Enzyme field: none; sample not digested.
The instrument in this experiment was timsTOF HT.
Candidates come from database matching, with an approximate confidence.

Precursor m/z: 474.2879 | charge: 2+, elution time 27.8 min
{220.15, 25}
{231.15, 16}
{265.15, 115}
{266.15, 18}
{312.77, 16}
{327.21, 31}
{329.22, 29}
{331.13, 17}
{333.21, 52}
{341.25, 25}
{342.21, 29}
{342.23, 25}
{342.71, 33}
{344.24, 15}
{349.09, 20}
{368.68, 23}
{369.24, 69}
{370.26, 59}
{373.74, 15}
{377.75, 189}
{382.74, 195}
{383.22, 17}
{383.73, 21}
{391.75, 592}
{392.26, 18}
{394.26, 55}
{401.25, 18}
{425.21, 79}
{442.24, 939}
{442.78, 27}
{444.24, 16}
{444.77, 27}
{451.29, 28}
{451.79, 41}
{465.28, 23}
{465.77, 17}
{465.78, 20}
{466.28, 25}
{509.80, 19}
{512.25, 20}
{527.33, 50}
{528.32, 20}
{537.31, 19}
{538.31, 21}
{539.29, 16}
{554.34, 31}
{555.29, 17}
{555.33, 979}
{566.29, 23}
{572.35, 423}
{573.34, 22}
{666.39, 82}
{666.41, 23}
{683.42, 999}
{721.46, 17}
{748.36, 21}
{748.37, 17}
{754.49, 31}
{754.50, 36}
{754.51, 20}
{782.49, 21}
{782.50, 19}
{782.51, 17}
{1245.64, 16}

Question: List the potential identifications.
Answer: RGIDIKVF
Match probability: 95%
Not ruled out: none

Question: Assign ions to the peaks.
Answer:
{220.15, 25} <unassigned>
{231.15, 16} <unassigned>
{265.15, 115} <y2>
{266.15, 18} <unassigned>
{312.77, 16} <unassigned>
{327.21, 31} <b3>
{329.22, 29} <unassigned>
{331.13, 17} <unassigned>
{333.21, 52} <b6-H2O^2>
{341.25, 25} <IKV internal>
{342.21, 29} <b6^2>
{342.23, 25} <unassigned>
{342.71, 33} <unassigned>
{344.24, 15} <unassigned>
{349.09, 20} <unassigned>
{368.68, 23} <unassigned>
{369.24, 69} <unassigned>
{370.26, 59} <unassigned>
{373.74, 15} <unassigned>
{377.75, 189} <unassigned>
{382.74, 195} <b7-H2O^2>
{383.22, 17} <unassigned>
{383.73, 21} <unassigned>
{391.75, 592} <b7^2>
{392.26, 18} <unassigned>
{394.26, 55} <unassigned>
{401.25, 18} <unassigned>
{425.21, 79} <b4-NH3>
{442.24, 939} <b4>
{442.78, 27} <unassigned>
{444.24, 16} <unassigned>
{444.77, 27} <unassigned>
{451.29, 28} <unassigned>
{451.79, 41} <unassigned>
{465.28, 23} <prec-H2O^2>
{465.77, 17} <unassigned>
{465.78, 20} <prec-NH3^2>
{466.28, 25} <unassigned>
{509.80, 19} <unassigned>
{512.25, 20} <unassigned>
{527.33, 50} <a5>
{528.32, 20} <unassigned>
{537.31, 19} <b5-H2O>
{538.31, 21} <unassigned>
{539.29, 16} <unassigned>
{554.34, 31} <unassigned>
{555.29, 17} <unassigned>
{555.33, 979} <b5>
{566.29, 23} <unassigned>
{572.35, 423} <unassigned>
{573.34, 22} <unassigned>
{666.39, 82} <b6-NH3>
{666.41, 23} <unassigned>
{683.42, 999} <b6>
{721.46, 17} <unassigned>
{748.36, 21} <unassigned>
{748.37, 17} <unassigned>
{754.49, 31} <unassigned>
{754.50, 36} <unassigned>
{754.51, 20} <unassigned>
{782.49, 21} <b7>
{782.50, 19} <unassigned>
{782.51, 17} <unassigned>
{1245.64, 16} <unassigned>

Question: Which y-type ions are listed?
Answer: y2.

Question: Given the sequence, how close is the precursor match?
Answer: That is an error of +1.3 ppm, since the calculated m/z is 474.2873.